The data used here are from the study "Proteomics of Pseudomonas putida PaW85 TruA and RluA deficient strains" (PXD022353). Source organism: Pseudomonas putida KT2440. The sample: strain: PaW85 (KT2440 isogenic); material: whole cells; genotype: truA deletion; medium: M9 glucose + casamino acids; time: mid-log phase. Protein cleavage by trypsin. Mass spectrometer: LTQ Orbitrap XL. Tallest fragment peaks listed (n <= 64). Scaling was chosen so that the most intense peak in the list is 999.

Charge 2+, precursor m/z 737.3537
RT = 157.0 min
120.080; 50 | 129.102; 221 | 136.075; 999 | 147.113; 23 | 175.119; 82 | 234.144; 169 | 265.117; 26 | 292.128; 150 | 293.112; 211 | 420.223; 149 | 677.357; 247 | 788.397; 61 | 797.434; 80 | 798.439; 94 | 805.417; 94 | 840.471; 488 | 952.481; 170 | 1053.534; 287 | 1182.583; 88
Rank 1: GAYETFQGSLWSK, high
PTMs: none
Formula: C68H96N16O21
Calculated mass: 1472.6936 Da
Matched intensity: 80%
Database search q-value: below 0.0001
Measured neutral mass: 1472.693 Da
Residues the ladder does not order: G1-Y3, G8-L10
Annotation: y1 = 147.113, y2 = 234.144, y3 = 420.223, y6 = 677.357, y7 = 805.417, y8 = 952.481, y9 = 1053.534, y10 = 1182.583, b3 = 292.128, y1-H2O = 129.102, y7-NH3 = 788.397, internal-YE-CO = 265.117, internal-YE = 293.112, imm F = 120.080, imm Y = 136.075